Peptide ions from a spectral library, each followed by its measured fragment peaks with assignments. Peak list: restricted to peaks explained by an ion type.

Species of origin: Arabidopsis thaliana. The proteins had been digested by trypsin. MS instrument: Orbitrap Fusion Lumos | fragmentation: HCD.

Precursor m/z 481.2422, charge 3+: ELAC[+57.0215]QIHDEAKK
129.102/999 y1-18;
215.138/823 a2;
600.295/654 y10(2+);
727.371/609 y6;
147.112/603 y1;
564.777/547 y9(2+);
476.249/443 y8-17(2+);
590.311/363 y5;
289.097/328 int C[+57.0215]Q;
130.086/318 y1-17;
840.456/308 y7;
110.071/279 immonium H;
232.075/270 int AC[+57.0215];
360.134/244 int AC[+57.0215]Q;
225.123/241 b2-18;
133.042/234 immonium C(cam);
364.190/214 y6(2+);
556.269/202 y9-17(2+);
453.171/188 int HDEA;
475.285/186 y4;
968.510/176 y8;
475.753/166 y8-18(2+);
200.138/139 int AK;
253.093/135 int HD;
420.735/131 y7(2+)
Posterior probability: 0.99

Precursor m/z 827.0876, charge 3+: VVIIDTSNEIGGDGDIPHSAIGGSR
881.458/999 y9;
199.143/597 b2;
1395.660/399 y15;
171.148/370 a2;
312.228/226 b3;
647.347/205 y7;
376.193/194 y4;
994.543/183 y10;
1166.589/136 y12;
698.334/134 y15(2+);
560.312/133 y6;
489.274/125 y5;
441.232/122 y9(2+);
784.399/116 y8;
331.125/95 int SNE;
1338.638/89 y14;
175.118/81 y1;
1508.758/80 y16;
202.082/74 int SN;
235.118/74 int PH;
230.076/74 int GGD;
754.879/71 y16(2+)
Posterior probability: 0.99